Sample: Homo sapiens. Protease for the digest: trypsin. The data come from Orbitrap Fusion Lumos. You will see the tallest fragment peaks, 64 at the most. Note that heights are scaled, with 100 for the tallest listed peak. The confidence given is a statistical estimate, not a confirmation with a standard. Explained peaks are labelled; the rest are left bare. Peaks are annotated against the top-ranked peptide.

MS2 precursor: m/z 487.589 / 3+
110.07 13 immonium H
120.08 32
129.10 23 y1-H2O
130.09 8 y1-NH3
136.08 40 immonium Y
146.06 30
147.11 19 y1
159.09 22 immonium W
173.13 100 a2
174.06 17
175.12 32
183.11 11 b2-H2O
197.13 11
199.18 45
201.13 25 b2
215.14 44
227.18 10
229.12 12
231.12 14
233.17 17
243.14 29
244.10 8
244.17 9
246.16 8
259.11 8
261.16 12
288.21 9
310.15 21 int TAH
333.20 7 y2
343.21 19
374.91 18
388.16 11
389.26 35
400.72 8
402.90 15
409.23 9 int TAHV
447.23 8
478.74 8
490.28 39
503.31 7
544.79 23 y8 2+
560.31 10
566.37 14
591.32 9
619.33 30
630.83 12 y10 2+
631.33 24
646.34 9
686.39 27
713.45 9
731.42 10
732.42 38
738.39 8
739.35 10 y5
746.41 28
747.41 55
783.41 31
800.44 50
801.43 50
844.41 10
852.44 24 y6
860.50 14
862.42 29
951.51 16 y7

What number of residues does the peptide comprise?
Number of residues: 12.

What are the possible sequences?
SLTAHVIENYWK - 0.99

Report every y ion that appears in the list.
y1, y2, y5, y6, y7, y8 and y10.

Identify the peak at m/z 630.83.
m/z 630.83 represents y10 2+, namely the last 10 residues (TAHVIENYWK), charge 2+.